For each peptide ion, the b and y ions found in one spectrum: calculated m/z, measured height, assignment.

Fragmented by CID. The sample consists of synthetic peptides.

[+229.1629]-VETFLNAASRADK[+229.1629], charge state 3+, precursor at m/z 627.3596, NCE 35
329.239 | 10 b1+
376.276 | 50 y1+
403.240 | 3 y5++
438.759 | 3 y6++
458.281 | 16 b2+
474.277 | 9 y7++
491.303 | 14 y2+
531.299 | 7 y8++
559.329 | 7 b3+
562.340 | 29 y3+
587.841 | 7 y9++
659.869 | 22 b10++
661.375 | 7 y10++
695.388 | 7 b11++
706.397 | 26 b4+
711.899 | 48 y11++
752.901 | 100 b12++
776.420 | 66 y12++
805.473 | 2 y5+
819.481 | 17 b5+
876.510 | 5 y6+
933.524 | 9 b6+
1004.561 | 7 b7+
1061.590 | 2 y8+
1075.599 | 5 b8+
1162.631 | 2 b9+

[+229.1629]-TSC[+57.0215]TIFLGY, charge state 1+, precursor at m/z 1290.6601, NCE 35
418.250 | 2 b2+
578.281 | 7 b3+
679.328 | 24 b4+
792.412 | 54 b5+
939.481 | 98 b6+
1052.565 | 100 b7+
1109.586 | 40 b8+

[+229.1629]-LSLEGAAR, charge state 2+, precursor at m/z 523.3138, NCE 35
175.119 | 22 y1+
246.156 | 2 y2+
317.193 | 2 y3+
343.254 | 26 b1+
374.215 | 100 y4+
430.286 | 18 b2+
503.257 | 10 y5+
543.370 | 19 b3+
616.341 | 12 y6+
672.413 | 96 b4+
703.373 | 68 y7+
729.434 | 36 b5+
800.472 | 62 b6+
871.509 | 48 b7+